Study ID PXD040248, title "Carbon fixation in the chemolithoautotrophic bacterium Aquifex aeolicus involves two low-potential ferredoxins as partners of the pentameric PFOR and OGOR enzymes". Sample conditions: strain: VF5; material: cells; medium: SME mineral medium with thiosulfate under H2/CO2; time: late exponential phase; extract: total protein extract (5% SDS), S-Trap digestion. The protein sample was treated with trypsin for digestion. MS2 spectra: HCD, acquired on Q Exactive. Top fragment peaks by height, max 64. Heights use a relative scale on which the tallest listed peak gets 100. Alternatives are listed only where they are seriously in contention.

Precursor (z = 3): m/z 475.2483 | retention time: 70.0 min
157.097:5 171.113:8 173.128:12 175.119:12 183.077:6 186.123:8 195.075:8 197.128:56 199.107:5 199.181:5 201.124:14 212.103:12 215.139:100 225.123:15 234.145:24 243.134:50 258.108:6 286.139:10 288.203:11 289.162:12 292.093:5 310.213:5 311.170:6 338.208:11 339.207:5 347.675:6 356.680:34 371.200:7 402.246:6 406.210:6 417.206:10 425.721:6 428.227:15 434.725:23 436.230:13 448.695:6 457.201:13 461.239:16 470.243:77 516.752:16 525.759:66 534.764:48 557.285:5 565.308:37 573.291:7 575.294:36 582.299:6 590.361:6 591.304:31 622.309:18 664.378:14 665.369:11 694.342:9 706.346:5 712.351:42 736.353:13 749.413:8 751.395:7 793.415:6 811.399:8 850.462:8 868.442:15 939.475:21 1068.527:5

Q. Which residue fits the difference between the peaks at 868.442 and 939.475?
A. A difference of 71.033 is observed; it matches alanine (A), residue mass 71.037.

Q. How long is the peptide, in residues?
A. 13 residues.

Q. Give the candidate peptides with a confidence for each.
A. {"ELLEAGVHFGHSK": "99%"}

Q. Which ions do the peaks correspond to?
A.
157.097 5 GV internal
171.113 8 none
173.128 12 none
175.119 12 none
183.077 6 none
186.123 8 none
195.075 8 none
197.128 56 none
199.107 5 none
199.181 5 none
201.124 14 none
212.103 12 none
215.139 100 a2+
225.123 15 b2-H2O+
234.145 24 y2+
243.134 50 b2+
258.108 6 EAG internal
286.139 10 none
288.203 11 none
289.162 12 none
292.093 5 none
310.213 5 none
311.170 6 none
338.208 11 b3-H2O+
339.207 5 none
347.675 6 y6-H2O++
356.680 34 y6++
371.200 7 y3+
402.246 6 none
406.210 6 y7++
417.206 10 none
425.721 6 y8-H2O++
428.227 15 y4+
434.725 23 y8++
436.230 13 none
448.695 6 none
457.201 13 none
461.239 16 y9-H2O++
470.243 77 y9++
516.752 16 none
525.759 66 y10-H2O++
534.764 48 y10++
557.285 5 y5-H2O+
565.308 37 none
573.291 7 none
575.294 36 y5+
582.299 6 y11-H2O++
590.361 6 none
591.304 31 y11++
622.309 18 none
664.378 14 none
665.369 11 none
694.342 9 y6-H2O+
706.346 5 none
712.351 42 y6+
736.353 13 none
749.413 8 none
751.395 7 none
793.415 6 y7-H2O+
811.399 8 none
850.462 8 none
868.442 15 y8+
939.475 21 y9+
1068.527 5 y10+